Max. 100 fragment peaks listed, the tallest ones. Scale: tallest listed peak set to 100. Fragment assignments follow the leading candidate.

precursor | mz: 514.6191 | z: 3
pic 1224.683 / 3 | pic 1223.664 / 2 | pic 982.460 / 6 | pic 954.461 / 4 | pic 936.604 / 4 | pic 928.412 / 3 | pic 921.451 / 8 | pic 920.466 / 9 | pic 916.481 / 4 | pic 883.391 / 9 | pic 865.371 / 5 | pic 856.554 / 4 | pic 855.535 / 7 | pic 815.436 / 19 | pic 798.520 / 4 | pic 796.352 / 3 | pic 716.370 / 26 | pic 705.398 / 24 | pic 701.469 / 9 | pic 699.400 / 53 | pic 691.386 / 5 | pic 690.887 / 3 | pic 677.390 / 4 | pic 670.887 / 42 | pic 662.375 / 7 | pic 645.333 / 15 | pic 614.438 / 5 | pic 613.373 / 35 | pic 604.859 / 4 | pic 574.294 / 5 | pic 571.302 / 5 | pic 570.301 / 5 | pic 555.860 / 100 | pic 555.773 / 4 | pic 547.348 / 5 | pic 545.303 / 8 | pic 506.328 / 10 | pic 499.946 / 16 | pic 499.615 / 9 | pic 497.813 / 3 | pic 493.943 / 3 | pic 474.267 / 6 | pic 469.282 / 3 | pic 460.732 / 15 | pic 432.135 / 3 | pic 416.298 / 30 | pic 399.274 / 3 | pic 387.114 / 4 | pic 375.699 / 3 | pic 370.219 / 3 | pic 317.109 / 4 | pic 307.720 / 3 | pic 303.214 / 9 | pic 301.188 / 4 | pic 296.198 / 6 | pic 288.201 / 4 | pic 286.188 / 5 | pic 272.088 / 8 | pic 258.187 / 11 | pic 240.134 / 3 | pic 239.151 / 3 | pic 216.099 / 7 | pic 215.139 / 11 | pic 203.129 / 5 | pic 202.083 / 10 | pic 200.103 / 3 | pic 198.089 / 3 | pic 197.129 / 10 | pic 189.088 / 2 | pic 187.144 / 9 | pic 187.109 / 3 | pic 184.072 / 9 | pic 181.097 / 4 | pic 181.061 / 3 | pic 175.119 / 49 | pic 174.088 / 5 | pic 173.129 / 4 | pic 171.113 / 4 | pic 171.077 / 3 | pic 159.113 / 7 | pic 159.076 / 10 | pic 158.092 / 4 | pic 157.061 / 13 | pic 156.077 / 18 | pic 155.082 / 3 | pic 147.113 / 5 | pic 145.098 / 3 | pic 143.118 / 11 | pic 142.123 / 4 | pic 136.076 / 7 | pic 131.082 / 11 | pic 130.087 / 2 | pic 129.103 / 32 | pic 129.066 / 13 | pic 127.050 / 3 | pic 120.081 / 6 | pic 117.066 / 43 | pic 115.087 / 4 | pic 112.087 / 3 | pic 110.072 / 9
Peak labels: y1+ +R 175.119; y2+ +K 303.214; y3+ +L 416.298; y4++ +V 258.187; y5+ +V 614.438; y5++ 307.720; y6+ +S 701.469; y7+ +P 798.520; y8+ +G 855.535; y9++ +R 506.328; y10++ +V 555.860; y11++ +D 613.373; y12++ +D 670.887; y13++ +G 699.400; b2+ +[Carbamidomethyl]-SG 202.083; b3+ +D 317.109; b4+ +D 432.135; b9+ 928.412; y1-NH3+ 158.092; y2-NH3+ 286.188; y3-NH3+ 399.274; y9-NH3++ 497.813; y10-NH3++ 547.348; y11-NH3++ 604.859; y12-NH3++ 662.375; y13-NH3++ 690.887; b2-H2O+ 184.072; a1+ 117.066; a2+ 174.088; internal GP 155.082; internal SV-CO 159.113; internal SV 187.109; imm(R-NH3) 112.087; y13-NH3++ isotope 691.386
Matches:
1. [Carbamidomethyl]-SGDDVRGPSVVLKR	80%

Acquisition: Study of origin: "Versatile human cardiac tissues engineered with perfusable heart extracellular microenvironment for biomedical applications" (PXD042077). Material from Sus scrofa domesticus was analysed. Experimental condition: material: decellularized heart extracellular matrix hydrogel. Proteolysis: trypsin. The spectra come from Q Exactive HF, and fragmentation was by HCD.